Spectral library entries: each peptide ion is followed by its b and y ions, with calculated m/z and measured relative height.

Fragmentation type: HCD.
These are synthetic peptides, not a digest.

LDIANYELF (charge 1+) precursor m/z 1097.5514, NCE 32
166.086|0.23 [y1]
229.118|0.84 [b2]
279.170|0.23 [y2]
342.202|1.00 [b3]
408.213|0.08 [y3]
413.239|0.39 [b4]
527.282|0.40 [b5]
690.346|0.52 [b6]
756.356|0.08 [y6]
819.388|0.16 [b7]

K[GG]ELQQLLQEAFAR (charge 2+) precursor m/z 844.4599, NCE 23
175.119|0.33 [y1]
246.156|0.43 [y2]
372.188|0.75 [b2]
393.224|0.52 [y3]
464.262|0.56 [y4]
485.272|0.52 [b3]
593.304|0.59 [y5]
613.330|0.57 [b4]
721.363|0.81 [y6]
741.389|0.38 [b5]
834.447|0.93 [y7]
854.473|0.62 [b6]
947.531|0.77 [y8]
967.557|0.72 [b7]
1075.589|0.81 [y9]
1095.616|0.32 [b8]
1203.648|0.62 [y10]
1224.658|0.29 [b9]
1295.695|0.47 [b10]
1316.732|1.00 [y11]
1442.764|0.29 [b11]
1513.801|0.26 [b12]

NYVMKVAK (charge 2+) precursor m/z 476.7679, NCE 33
147.113|0.91 [y1]
218.150|0.29 [y2]
278.114|0.59 [b2]
317.218|0.39 [y3]
338.215|0.07 [y6++]
368.197|0.03 [b6++]
377.182|0.28 [b3]
419.746|0.32 [y7++]
445.313|0.21 [y4]
508.222|0.03 [b4]
576.354|0.98 [y5]
675.422|1.00 [y6]
735.386|0.09 [b6]
838.486|0.17 [y7]

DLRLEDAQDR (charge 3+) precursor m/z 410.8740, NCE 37
175.119|1.00 [y1]
193.113|0.06 [b3++]
229.118|0.10 [b2]
290.146|0.51 [y2]
385.219|0.77 [b3]
418.204|0.69 [y3]
489.242|0.56 [y4]
498.303|0.16 [b4]
501.752|0.18 [y8++]
558.294|0.05 [y9++]
604.269|0.32 [y5]
627.346|0.43 [b5]
733.311|0.05 [y6]
742.373|0.50 [b6]
813.410|0.03 [b7]
846.395|0.05 [y7]

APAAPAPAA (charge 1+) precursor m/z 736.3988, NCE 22
169.097|0.02 [b2]
240.134|0.05 [b3]
258.145|0.24 [y3]
311.171|0.14 [b4]
329.182|0.01 [y4]
408.224|0.11 [b5]
426.235|1.00 [y5]
479.261|0.84 [b6]
497.272|0.19 [y6]
568.309|0.05 [y7]
576.314|0.03 [b7]
647.351|0.18 [b8]
665.362|0.04 [y8]